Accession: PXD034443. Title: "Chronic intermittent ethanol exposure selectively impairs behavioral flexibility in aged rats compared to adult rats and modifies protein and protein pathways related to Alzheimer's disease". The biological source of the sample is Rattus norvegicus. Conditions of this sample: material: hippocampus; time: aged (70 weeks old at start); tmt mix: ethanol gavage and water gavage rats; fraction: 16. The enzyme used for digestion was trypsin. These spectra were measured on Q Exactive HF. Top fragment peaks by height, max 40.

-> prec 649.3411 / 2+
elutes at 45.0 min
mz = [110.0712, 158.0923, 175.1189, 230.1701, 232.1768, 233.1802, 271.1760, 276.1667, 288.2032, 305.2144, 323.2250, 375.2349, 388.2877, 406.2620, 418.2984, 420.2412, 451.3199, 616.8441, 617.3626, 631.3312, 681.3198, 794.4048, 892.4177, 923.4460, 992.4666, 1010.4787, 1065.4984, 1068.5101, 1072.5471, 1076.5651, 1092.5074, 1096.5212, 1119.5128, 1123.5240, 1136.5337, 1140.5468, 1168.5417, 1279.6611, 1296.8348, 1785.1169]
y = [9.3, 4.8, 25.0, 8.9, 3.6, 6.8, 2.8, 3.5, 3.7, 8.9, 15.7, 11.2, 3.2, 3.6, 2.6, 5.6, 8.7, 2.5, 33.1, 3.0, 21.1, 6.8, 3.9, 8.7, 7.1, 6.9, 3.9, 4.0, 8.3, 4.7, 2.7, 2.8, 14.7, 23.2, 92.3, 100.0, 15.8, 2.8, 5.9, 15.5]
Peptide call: [+304.2071]-TC[+57.0215]DLESLR [99%]
Molecular formula: C47[13C]7H93N13[15N]2O19S
Calculated mass: 1296.6668 Da
Precursor error: +0.6 ppm
Share of listed intensity explained: 29%
Bond coverage: 6 of 7
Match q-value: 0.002
Taxon: Rattus norvegicus
Specificity: one end was not made by the enzyme
Stretches of unproven order: C2-D3
Marked peaks: 175.1189 [y1 +R] | 288.2032 [y2 +L] | 375.2349 [y3 +S] | 617.3626 [y5 +LE] | 892.4177 [y7 +C[+57.0215]D] | 406.2620 [b1 +[+304.2071]-T] | 681.3198 [b3 +C[+57.0215]D] | 794.4048 [b4 +L] | 923.4460 [b5 +E] | 1010.4787 [b6 +S] | 158.0923 [y1-NH3] | 271.1760 [y2-NH3] | 992.4666 [b6-H2O] | 305.2144 [tag ion]